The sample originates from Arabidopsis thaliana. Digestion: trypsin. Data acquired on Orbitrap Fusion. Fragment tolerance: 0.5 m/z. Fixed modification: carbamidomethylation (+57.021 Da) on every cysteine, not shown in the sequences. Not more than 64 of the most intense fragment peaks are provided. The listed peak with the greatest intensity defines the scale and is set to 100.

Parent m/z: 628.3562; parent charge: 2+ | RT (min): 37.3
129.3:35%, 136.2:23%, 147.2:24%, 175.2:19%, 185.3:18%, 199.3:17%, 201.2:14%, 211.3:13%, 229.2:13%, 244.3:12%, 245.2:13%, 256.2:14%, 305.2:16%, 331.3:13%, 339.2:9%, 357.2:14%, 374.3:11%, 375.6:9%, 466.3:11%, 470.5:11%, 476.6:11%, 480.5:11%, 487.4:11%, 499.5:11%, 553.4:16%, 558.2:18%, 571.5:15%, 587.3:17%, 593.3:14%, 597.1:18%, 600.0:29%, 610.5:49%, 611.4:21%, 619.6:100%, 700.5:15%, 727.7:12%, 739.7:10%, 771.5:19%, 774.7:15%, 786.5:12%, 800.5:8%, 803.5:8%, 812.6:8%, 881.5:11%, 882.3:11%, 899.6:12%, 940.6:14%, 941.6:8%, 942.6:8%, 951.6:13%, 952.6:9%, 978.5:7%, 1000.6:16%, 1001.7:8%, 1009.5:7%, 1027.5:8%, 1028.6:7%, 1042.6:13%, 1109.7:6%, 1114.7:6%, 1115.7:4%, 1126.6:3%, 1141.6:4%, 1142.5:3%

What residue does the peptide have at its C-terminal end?
Lysine, written K.

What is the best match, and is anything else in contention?
[Acetyl]-VNTLIRPDGTK
Certainty: fairly confident
Also possible: -

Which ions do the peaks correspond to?
ion	m/z
y_1-H2O	129.3
y_1	147.2
b_2	256.2
y_3	305.2
b_3-H2O	339.2
b_3	357.2
precursor-H2O^2+	619.6
y_7	786.5
y_8	899.6
b_8	951.6
b_8 isotope	952.6
y_9	1000.6
y_9 isotope	1001.7
b_10	1109.7
y_10	1114.7
y_10 isotope	1115.7